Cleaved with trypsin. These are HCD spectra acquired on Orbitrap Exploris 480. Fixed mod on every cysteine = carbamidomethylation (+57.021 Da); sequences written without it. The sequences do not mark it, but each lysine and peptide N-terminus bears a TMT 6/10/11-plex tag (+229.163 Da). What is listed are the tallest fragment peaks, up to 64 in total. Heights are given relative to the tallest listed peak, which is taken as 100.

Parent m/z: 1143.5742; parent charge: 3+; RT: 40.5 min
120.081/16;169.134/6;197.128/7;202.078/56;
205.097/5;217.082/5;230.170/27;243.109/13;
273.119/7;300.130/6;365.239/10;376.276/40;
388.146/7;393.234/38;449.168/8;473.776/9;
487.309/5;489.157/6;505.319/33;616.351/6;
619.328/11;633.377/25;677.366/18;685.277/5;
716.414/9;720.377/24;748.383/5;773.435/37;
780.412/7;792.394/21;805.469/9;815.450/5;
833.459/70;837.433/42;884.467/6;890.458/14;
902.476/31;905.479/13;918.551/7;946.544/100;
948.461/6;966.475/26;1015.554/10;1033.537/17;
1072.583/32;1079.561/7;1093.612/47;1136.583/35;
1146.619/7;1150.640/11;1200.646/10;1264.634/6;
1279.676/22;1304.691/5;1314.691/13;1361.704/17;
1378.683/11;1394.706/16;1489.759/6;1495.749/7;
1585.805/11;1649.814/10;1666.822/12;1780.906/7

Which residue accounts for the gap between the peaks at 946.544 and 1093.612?
That is a gap of 147.068, so it matches phenylalanine (F) (residue mass 147.068).

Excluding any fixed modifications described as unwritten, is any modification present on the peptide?
Yes, the following: oxidation on M24.

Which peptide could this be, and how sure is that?
YPETLIFGEDTGNIGDVNQGLEGM(+15.99)QEK
Assignment confidence: confident, 99%

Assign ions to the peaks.
376.276,y1
505.319,y2
633.377,y3
780.412,y4
837.433,y5
966.475,y6
1079.561,y7
1136.583,y8
1264.634,y9
1378.683,y10
1649.814,y13
393.234,b1
619.328,b3
720.377,b4
833.459,b5
946.544,b6
1093.612,b7
1150.640,b8
1279.676,b9
1394.706,b10
1495.749,b11
1666.822,b13
487.309,y2-H2O
616.351,y3-NH3
716.414,y4-CH4SO
773.435,y5-CH4SO
902.476,y6-CH4SO
948.461,y6-H2O
1072.583,y8-CH4SO
1200.646,y9-CH4SO
1314.691,y10-CH4SO
1585.805,y13-CH4SO
815.450,b5-H2O
365.239,a1
805.469,a5
918.551,a6
205.097,int. FG
217.082,int. DT
243.109,int. NQ
273.119,int. TGN
300.130,int. NQG
388.146,int. DTGN
449.168,int. FGED
120.081,imm(F)
230.170,intact tag

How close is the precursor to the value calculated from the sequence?
+4.3 ppm, based on a calculated m/z of 1143.5692.

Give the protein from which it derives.
Transketolase (EG352_08410, A0AAD0YS00, Chryseobacterium indologenes), residues 493 to 519 (other genes whose proteins hold it: 1).

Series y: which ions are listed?
y1, y2, y3, y4, y5, y6, y7, y8, y9, y10 and y13.